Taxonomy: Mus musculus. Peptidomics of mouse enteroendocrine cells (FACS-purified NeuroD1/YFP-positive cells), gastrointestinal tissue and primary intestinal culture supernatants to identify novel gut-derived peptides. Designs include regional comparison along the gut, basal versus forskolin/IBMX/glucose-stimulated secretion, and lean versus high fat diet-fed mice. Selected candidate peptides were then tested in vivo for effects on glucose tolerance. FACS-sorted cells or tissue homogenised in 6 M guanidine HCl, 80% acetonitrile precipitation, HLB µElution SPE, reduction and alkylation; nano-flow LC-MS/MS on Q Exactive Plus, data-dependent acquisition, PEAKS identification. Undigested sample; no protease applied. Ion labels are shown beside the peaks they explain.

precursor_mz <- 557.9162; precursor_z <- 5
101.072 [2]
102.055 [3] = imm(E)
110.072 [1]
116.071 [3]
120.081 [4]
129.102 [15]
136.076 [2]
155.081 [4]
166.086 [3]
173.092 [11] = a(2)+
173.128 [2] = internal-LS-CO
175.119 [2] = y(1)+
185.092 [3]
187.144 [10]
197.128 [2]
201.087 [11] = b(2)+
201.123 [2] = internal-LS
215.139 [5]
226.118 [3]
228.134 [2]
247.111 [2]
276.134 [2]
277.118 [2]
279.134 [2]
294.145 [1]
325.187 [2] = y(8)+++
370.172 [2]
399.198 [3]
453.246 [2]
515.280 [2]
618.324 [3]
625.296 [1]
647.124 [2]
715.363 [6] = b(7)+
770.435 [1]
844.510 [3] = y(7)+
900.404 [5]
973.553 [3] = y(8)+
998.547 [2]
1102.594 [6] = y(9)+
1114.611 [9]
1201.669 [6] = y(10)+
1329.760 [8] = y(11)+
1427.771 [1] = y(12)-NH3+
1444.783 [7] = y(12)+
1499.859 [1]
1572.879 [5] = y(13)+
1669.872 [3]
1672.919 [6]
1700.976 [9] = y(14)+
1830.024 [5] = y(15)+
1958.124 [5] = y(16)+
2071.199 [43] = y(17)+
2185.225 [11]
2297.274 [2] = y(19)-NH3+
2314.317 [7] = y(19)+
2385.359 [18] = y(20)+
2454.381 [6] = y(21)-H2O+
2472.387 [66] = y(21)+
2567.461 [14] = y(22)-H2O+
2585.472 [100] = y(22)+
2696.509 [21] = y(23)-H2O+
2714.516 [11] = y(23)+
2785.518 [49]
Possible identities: {"AELSAKDLKEKKDKVEEKAGRKER": 0.99}
PTMs: none
Calculated monoisotopic mass: 2784.5458 Da
Error: -0.4 ppm
Bond coverage: 17 of 23
Protein match: Parathymosin (Ptms, Q9D0J8)
Organism: Mus musculus
Precursor neutral mass: 2784.545 Da
Order not shown by the fragments: K6-D7, K18-E23